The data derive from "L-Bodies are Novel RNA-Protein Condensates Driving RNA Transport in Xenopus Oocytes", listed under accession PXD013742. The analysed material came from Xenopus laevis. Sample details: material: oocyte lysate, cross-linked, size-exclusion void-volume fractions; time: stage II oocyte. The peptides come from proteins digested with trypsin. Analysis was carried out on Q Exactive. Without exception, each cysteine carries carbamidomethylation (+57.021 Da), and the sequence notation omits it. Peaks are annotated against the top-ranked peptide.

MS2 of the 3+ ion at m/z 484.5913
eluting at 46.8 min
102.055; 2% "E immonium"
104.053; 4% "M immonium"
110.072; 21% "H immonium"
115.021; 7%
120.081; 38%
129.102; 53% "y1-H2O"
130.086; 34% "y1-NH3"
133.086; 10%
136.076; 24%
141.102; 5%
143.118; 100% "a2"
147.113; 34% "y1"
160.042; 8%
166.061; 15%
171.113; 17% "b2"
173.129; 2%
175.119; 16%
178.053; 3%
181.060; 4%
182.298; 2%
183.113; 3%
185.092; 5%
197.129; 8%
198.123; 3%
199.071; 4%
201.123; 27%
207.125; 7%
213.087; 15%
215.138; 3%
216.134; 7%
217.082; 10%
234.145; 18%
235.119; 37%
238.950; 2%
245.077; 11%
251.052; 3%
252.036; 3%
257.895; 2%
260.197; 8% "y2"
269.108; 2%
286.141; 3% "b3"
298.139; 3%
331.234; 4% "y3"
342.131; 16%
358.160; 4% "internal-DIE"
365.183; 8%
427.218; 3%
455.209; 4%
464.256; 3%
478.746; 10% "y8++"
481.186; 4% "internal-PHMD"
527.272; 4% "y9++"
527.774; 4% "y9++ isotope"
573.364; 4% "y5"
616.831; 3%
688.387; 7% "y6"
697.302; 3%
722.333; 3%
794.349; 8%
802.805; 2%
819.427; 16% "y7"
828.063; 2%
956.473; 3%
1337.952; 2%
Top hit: AVDLPHMDIEALK
Confidence: near certain, 99%
Chemical formula: C64H106N16O20S
Matched intensity: 48%
Neutral mass: 1450.752 Da